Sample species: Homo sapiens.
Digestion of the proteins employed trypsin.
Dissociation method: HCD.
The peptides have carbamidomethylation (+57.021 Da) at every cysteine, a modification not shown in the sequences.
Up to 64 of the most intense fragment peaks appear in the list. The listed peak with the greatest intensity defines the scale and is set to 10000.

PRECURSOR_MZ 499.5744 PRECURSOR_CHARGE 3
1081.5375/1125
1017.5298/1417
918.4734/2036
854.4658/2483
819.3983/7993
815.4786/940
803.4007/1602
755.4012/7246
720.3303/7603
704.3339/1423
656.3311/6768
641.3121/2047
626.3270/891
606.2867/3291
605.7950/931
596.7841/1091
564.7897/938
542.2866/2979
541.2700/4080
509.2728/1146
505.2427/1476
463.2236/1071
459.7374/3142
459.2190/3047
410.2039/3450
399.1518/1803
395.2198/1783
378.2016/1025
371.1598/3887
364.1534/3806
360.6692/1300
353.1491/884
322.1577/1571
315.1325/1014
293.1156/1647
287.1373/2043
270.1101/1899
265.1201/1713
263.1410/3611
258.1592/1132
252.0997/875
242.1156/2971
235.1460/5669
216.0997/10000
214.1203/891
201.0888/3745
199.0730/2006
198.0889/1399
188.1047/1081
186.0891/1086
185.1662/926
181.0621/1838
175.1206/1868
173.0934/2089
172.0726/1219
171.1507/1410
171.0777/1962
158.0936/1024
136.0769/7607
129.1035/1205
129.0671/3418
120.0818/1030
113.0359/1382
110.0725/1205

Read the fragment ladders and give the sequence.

Precursor: m/z 499.5744; charge: 3+; neutral mass: 1495.701 Da.

y ladder (C-terminus first), start = water + proton (19.018):
y1 175.1206: +156.1028 = R
y2 322.1577: +147.0371 = M(+15.99)
y3 459.2190: +137.0613 = H
y4 606.2867: +147.0677 = F
y5 720.3303: +114.0436 = N
y6 819.3983: +99.0680 = V
y7 918.4734: +99.0751 = V
y8 1081.5375: +163.0641 = Y
Taking the last y ion from MH+ leaves 415.17 = an unread stretch

b series, read from the N-terminus, starting from a proton (1.007):
b2 216.0997: +215.0924 = maybe N + T, or Q + S; order not shown
b3 287.1373: +71.0376 = A

Between the cleavages of b 287.1373 and y 1081.5375, by the precursor mass: 129.04 = E

Result: <215.0924>AEYVVNFHM[Oxidation]R, incomplete where a mass is shown.

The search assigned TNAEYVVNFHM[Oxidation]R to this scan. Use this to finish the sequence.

215.0924: TN, 215.091 by calculation
Calculated mass 1495.688 Da; observed 1495.701 Da.

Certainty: near certain
Fragment matches: [(216.0997, "b2"), (819.3983, "y6"), (136.0769, "imm(Y)"), (720.3303, "y5"), (755.4012, "y6-CH4SO"), (656.3311, "y5-CH4SO"), (235.1460, "internal YV-CO"), (541.2700, "y8 2+"), (364.1534, "internal AEY"), (201.0888, "internal AE"), (263.1410, "internal YV"), (410.2039, "y6 2+"), (606.2867, "y4"), (459.7374, "y7 2+"), (459.2190, "y3"), (542.2866, "y4-CH4SO"), (854.4658, "y7-CH4SO"), (173.0934, "internal AE-CO"), (641.3121, "y10 2+"), (287.1373, "b3"), (918.4734, "y7"), (199.0730, "b2-NH3"), (270.1101, "b3-NH3"), (175.1206, "y1"), (399.1518, "b4-NH3"), (395.2198, "y3-CH4SO"), (265.1201, "internal EY-CO"), (293.1156, "internal EY"), (322.1577, "y2"), (1017.5298, "y8-CH4SO"), (198.0889, "b2-H2O"), (360.6692, "y5 2+"), (110.0725, "imm(H)"), (509.2728, "y8-CH4SO 2+"), (258.1592, "y2-CH4SO"), (1081.5375, "y8"), (596.7841, "y9-H2O 2+"), (186.0891, "internal NA"), (188.1047, "a2"), (463.2236, "internal AEYV"), (120.0818, "imm(F)"), (378.2016, "y6-CH4SO 2+"), (158.0936, "y1-NH3"), (315.1325, "internal NAE"), (605.7950, "y9 2+"), (214.1203, "internal VN")]